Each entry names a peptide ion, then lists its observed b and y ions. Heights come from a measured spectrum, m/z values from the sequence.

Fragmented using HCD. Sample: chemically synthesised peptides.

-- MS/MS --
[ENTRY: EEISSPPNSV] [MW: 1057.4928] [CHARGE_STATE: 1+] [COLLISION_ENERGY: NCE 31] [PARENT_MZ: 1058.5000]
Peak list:
259.092   13 b2
416.214   34 y4
513.267   1000 y5
600.299   79 y6
687.331   32 y7
800.415   23 y8
941.421   21 b9

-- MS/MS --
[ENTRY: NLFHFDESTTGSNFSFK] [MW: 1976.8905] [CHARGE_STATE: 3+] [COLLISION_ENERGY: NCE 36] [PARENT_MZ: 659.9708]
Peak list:
147.113   326 y1
228.134   297 b2
294.181   379 y2
375.203   130 b3
381.213   508 y3
452.203   30 b7^2+
512.262   302 b4
528.282   257 y4
642.325   198 y5
659.330   166 b5
729.357   345 y6
774.357   260 b6
786.378   1000 y7
799.350   57 b14^2+
887.426   562 y8
903.400   289 b7
988.473   93 y9
990.432   110 b8
1075.505   26 y10
1204.548   20 y11
1466.643   21 y13

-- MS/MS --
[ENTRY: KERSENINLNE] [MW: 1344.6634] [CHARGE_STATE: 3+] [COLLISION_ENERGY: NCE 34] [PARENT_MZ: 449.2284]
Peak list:
148.060   856 y1
251.143   4 b4^2+
258.145   18 b2
262.103   106 y2
315.664   30 b5^2+
372.685   621 b6^2+
414.246   20 b3
429.227   775 b7^2+
486.249   1000 b8^2+
501.278   11 b4
542.791   209 b9^2+
599.812   38 b10^2+
630.321   42 b5
716.357   13 y6
744.363   176 b6
857.448   111 b7
971.490   115 b8
1084.575   6 b9

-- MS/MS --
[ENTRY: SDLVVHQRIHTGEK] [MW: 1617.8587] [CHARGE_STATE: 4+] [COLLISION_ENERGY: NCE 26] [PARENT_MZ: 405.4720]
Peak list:
147.113   137 y1
203.066   259 b2
316.150   21 b3
333.177   38 y3
369.200   269 y9^3+
402.223   430 y10^3+
420.738   17 y7^2+
429.570   16 b11^3+
434.225   65 y4
435.246   418 y11^3+
472.941   623 y12^3+
484.767   222 y8^2+
511.283   237 y13^3+
553.297   604 y9^2+
602.831   1000 y10^2+
643.852   68 b11^2+
652.365   535 y11^2+
672.363   16 b12^2+
684.367   19 y6
968.527   23 y8

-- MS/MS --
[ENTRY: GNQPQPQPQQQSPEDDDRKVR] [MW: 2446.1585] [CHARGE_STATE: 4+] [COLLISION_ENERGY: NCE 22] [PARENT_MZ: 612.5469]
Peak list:
172.072   59 b2
300.130   260 b3
397.183   39 b4
452.236   18 y7^2+
525.242   313 b5
565.283   121 y9^2+
566.612   574 y14^3+
608.799   185 y10^2+
609.298   113 y15^3+
622.294   58 b6
641.649   1000 y16^3+
672.829   108 y11^2+
684.335   45 y17^3+
716.686   744 y18^3+
736.858   223 y12^2+
750.353   141 b7
797.386   28 y20^3+
849.414   281 y14^2+
961.969   71 y16^2+

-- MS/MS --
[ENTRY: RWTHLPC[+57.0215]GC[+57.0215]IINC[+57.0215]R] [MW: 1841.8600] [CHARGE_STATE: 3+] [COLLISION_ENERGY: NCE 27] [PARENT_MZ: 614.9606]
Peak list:
175.119   38 y1
291.151   108 b4^2+
335.150   23 y2
347.693   116 b5^2+
396.219   16 b6^2+
449.193   76 y3
476.235   66 b7^2+
504.745   32 b8^2+
526.725   44 y8^2+
562.277   131 y4
575.252   1000 y9^2+
581.294   322 b4
584.761   99 b9^2+
631.794   111 y10^2+
641.303   46 b10^2+
675.361   83 y5
694.378   508 b5
697.845   18 b11^2+
835.391   57 y6
892.413   215 y7
1052.443   108 y8
1149.496   217 y9

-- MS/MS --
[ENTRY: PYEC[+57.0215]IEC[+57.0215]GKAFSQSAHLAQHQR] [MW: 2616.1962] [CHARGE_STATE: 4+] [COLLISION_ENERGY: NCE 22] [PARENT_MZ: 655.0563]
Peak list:
175.119   34 y1
261.123   324 b2
390.166   131 b3
445.241   72 y7^2+
494.252   25 y13^3+
550.197   31 b4
555.957   31 y15^3+
568.295   36 y4
588.305   39 y10^2+
604.757   56 b10^2+
609.301   175 y16^3+
622.603   264 b16^3+
631.821   71 y11^2+
639.332   231 y5
652.315   165 y17^3+
660.298   154 b17^3+
663.281   47 b5
683.977   58 b18^3+
690.010   71 y18^3+
705.355   107 y12^2+
740.874   214 y13^2+
743.353   303 y19^3+
752.416   95 y6
786.367   1000 y20^3+
792.323   59 b6
840.722   459 y21^3+
913.447   37 y16^2+
977.969   44 y17^2+

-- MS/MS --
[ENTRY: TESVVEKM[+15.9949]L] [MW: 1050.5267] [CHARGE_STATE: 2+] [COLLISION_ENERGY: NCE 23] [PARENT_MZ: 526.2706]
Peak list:
132.102   28 y1
231.098   793 b2
279.137   65 y2
318.130   167 b3
318.175   8 y5^2+
387.206   7 b7^2+
407.232   113 y3
411.225   37 y7^2+
417.198   95 b4
460.723   89 b8^2+
475.747   22 y8^2+
516.266   53 b5
536.275   229 y4
635.343   508 y5
645.309   29 b6
734.412   156 y6
773.404   93 b7
821.444   1000 y7
920.439   56 b8
950.486   18 y8

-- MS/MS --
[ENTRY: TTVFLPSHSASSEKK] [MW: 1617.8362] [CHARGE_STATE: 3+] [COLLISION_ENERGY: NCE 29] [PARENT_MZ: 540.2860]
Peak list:
147.113   99 y1
203.103   305 b2
275.208   85 y2
302.171   32 b3
437.225   54 y8^2+
449.239   17 b4
480.741   33 y9^2+
491.282   9 y4
521.272   7 b10^2+
529.267   1000 y10^2+
578.314   18 y5
585.809   366 y11^2+
649.352   31 y6
659.344   539 y12^2+
708.878   550 y13^2+
736.384   76 y7
759.402   54 y14^2+
873.442   27 y8
960.474   34 y9
1057.527   236 y10
1170.611   15 y11

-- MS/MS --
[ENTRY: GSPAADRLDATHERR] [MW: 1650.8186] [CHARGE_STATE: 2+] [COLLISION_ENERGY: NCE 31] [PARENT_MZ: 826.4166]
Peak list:
175.119   1000 y1
331.220   170 y2
499.262   33 y8^2+
577.313   393 y9^2+
655.316   27 b7
739.361   223 b14^2+
768.400   26 b8
769.406   303 y6
883.427   335 b9
884.433   192 y7
1192.571   31 b12
1321.613   76 b13
1477.714   192 b14